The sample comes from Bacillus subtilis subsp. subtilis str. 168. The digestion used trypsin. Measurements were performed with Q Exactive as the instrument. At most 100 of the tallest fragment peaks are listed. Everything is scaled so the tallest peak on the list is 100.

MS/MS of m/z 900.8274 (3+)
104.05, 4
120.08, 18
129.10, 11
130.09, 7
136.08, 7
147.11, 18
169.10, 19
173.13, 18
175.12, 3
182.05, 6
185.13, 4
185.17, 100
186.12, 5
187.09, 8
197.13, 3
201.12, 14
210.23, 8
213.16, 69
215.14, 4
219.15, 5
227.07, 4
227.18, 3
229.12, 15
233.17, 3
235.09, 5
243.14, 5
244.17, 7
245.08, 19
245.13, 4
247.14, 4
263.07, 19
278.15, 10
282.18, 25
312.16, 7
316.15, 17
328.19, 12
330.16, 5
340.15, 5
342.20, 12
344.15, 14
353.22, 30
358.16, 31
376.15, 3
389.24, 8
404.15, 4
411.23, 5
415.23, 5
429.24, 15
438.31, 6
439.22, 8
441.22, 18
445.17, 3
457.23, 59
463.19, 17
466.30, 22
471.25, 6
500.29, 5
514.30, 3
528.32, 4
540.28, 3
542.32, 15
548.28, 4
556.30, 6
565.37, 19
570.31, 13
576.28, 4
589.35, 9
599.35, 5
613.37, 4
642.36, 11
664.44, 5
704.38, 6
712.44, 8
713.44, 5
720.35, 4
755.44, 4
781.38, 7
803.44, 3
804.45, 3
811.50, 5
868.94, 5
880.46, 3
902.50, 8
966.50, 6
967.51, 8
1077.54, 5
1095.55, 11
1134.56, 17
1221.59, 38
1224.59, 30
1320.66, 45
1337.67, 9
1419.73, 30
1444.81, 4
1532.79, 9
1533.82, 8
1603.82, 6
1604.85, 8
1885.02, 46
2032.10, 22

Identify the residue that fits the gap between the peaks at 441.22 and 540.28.
Gap: 99.06 | Match: valine (V) | Residue mass: 99.07

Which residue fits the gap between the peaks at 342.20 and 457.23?
A gap of 115.03 fits aspartate (D), residue mass 115.03.

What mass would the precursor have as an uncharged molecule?
In daltons, 2699.460, from (m/z − 1.00728) × 3.

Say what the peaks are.
147.11	y1
278.15	y2
441.22	y3
540.28	y4
1077.54	y9
1134.56	y10
1221.59	y11
1320.66	y12
1419.73	y13
1885.02	y18
2032.10	y19
213.16	b2
342.20	b3
457.23	b4
570.31	b5
129.10	y1-H2O
130.09	y1-NH3
439.22	b4-H2O
185.17	a2
542.32	a5
169.10	int(PA)
185.13	int(AL)
201.12	int(VE-CO)
215.14	int(EL-CO)
219.15	int(VF-CO)
227.07	int(ED-H2O)
229.12	int(VE)
243.14	int(EL)
245.08	int(ED)
245.13	int(FP)
247.14	int(VF)
282.18	int(PAL)
328.19	int(DIV)
340.15	int(EDI-H2O)
344.15	int(VED)
353.22	int(PALA)
358.16	int(EDI)
415.23	int(VFPA)
466.30	int(PALAL)
565.37	int(PALALV)
104.05	Imm-M
120.08	Imm-F
136.08	Imm-Y

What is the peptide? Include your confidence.
LVEDIVFPALALVVSGGHTELVYMK, probability 0.99

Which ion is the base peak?
m/z 185.17, ion a2, the first 2 residues (LV), charge 1+, minus CO.

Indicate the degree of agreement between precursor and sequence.
Calculated m/z: 900.8275; error: -0.2 ppm.

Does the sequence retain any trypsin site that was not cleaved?
No site was missed.

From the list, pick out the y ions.
y1, y2, y3, y4, y9, y10, y11, y12, y13, y18 and y19.